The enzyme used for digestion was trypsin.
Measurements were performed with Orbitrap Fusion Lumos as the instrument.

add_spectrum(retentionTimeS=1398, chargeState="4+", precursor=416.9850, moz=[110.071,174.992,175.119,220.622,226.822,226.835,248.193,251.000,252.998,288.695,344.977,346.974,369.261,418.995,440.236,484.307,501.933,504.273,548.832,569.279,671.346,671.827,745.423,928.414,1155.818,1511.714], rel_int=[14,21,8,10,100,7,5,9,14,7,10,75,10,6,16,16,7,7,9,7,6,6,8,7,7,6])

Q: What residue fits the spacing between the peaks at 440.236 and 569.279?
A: The peaks are 129.043 apart, matching glutamate (E) with residue mass 129.043.

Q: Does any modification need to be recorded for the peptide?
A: Yes, the following: a TMTpro tag on the N-terminus and a TMTpro tag on K1.

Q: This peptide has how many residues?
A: 8 residues.

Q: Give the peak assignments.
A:
175.119 → y1 +R
440.236 → y3 +HQ
220.622 → y3++
569.279 → y4 +E
928.414 → y7 +TEE
369.261 → b1++ +[TMTpro]-K[TMTpro]
484.307 → b3++ +TE
548.832 → b4++ +E
110.071 → imm. H

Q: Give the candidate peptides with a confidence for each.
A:
#1 [TMTpro]-K[TMTpro]TEEEHQR: almost certain

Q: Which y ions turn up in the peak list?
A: y1, y3, y4 and y7.

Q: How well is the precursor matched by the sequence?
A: m/z (calc) = 416.9857; error = -1.8 ppm.

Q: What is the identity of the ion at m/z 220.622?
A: The m/z 220.622 peak is y3++, meaning the last 3 residues (HQR), charge 2+.

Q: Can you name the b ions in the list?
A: b1, b3 and b4.